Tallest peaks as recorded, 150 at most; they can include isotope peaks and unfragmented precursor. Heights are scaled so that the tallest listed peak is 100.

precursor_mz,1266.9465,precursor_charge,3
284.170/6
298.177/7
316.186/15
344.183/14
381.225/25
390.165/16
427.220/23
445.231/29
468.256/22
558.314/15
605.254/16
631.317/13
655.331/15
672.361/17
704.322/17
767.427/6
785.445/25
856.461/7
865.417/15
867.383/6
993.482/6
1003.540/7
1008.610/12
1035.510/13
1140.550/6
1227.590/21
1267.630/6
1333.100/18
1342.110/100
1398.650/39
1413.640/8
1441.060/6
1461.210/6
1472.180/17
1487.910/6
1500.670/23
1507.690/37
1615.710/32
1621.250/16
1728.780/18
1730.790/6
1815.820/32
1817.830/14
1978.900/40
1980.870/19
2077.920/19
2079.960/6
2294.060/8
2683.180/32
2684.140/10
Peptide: TLTEINIAFLPYESQ[+0.9840]VYSLDSADSFQSFYSPHK
Est. probability: 90%
Modified residues: deamidation on Q15; Formula: C175H252N38O57; Matched intensity: 86%; Cleavages seen: 24 of 32; Source protein: Syntaxin-binding protein 1 (Stxbp1, O08599); Protein positions: 129-161; Stretches of unproven order: T1-T3, P11-E13, S14-Q15, A22-D23, S27-F28, H32-K33
Peak labels: 284.170 is y2, 298.177 is b3-H2O, 316.186 is b3, 344.183 is internal LTE, 381.225 is y3, 390.165 is internal PYE, 427.220 is b4-H2O, 445.231 is b4, 468.256 is y4, 558.314 is b5, 631.317 is y5, 655.331 is b6-NH3, 672.361 is b6, 767.427 is b7-H2O, 785.445 is b7, 856.461 is b8, 865.417 is y7, 993.482 is y8, 1003.540 is b9, 1140.550 is y9, 1227.590 is y10, 1333.100 is y23-H2O^2+, 1342.110 is y23^2+, 1398.650 is y24^2+, 1413.640 is y12, 1472.180 is y25^2+, 1500.670 is y13, 1507.690 is y26^2+, 1615.710 is y14, 1621.250 is y28^2+, 1728.780 is y15, 1815.820 is y16, 1817.830 is b32-H2O^2+, 1978.900 is y17, 2077.920 is y18, 2294.060 is y20, 2683.180 is y23

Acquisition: The sample was prepared from Mus musculus. Experimental condition: material: brain. Protease used: trypsin. MS used: Q Exactive.